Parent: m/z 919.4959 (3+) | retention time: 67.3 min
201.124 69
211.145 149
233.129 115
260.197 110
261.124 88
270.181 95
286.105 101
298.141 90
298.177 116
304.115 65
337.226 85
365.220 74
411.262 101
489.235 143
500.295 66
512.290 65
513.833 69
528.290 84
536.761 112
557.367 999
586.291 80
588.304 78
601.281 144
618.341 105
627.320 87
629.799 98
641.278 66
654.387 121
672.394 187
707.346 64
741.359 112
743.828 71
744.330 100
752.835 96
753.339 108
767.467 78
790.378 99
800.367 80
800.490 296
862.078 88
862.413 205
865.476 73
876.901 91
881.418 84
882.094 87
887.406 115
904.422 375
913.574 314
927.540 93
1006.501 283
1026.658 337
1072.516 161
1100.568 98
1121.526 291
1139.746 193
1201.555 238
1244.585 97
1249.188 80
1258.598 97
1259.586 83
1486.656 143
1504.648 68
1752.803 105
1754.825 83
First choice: YPGPIFDNPAETDSLLLIKDPSLLK [80%] or PYGPIFDNPAETDSLLLIKDPSLLK [15%]
The order of two neighbouring residues is in doubt.
Neutral mass: 2755.466 Da
Assigned peaks for the leading candidate:
- y2+, 260.197
- y5+, 557.367
- y6+, 672.394
- y7+, 800.490
- y8+, 913.574
- y9+, 1026.658
- y9++, 513.833
- y10+, 1139.746
- b2+, 261.124
- b7+, 790.378
- b8+, 904.422
- b10+, 1072.516
- b11+, 1201.555
- b20++, 1100.568
- y5-H2O++, 270.181
- y6-H2O+, 654.387
- b14-H2O+, 1486.656
- a2+, 233.129
- int SL, 201.124
- int PI, 211.145
- int TDS-H2O, 286.105
- int PAE, 298.141
- int PSL, 298.177
- int TDS, 304.115
- int PGPI, 365.220
- int PSLL, 411.262
- int PGPIF, 512.290
- int PGPIFD, 627.320

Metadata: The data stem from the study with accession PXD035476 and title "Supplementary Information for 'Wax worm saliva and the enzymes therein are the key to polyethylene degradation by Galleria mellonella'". Source species: Galleria mellonella. The sample: material: saliva; time: larva; medium: beeswax. Protein cleavage by trypsin. Spectrometer: Q Exactive HF.